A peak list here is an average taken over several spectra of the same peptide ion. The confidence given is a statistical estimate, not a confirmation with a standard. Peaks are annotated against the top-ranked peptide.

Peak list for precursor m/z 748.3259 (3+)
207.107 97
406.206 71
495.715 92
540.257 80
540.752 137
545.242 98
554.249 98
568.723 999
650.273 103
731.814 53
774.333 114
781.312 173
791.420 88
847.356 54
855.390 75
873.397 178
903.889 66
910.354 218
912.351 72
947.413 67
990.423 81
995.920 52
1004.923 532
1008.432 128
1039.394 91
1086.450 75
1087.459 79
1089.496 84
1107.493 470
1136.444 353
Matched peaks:
406.206,y(3) +VC(cam)K
650.273,y(5) +DE
781.312,y(6) +M
910.354,y(7) +E
1039.394,y(8) +E
1136.444,y(9) +P
568.723,y(9)^2+
847.356,y(14)^2+
903.889,y(15)^2+ +L
947.413,y(16)^2+ +S
1004.923,y(17)^2+ +N(deam)
1086.450,y(18)^2+ +Y
1008.432,b(9)
1107.493,b(10) +V
554.249,b(10)^2+
731.814,b(13)^2+ +PEE
995.920,y(17)-18^2+
990.423,b(9)-18
495.715,b(9)-18^2+
1089.496,b(10)-18
545.242,b(10)-18^2+
207.107,a(2)
Proposed peptide: AYN(deam)SLGHYTVPEEMDEVC(cam)K
Confidence in the match: confident, 99%
Modified residues: deamidation on N3 and carbamidomethylation on C18
Formula: C96H143N23O35S2
Theoretical neutral mass: 2241.9558 Da
Intensity explained: 83%
Backbone bonds with an ion: 12 of 18

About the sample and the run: Derived from Zea mays. The fragments were produced by CID.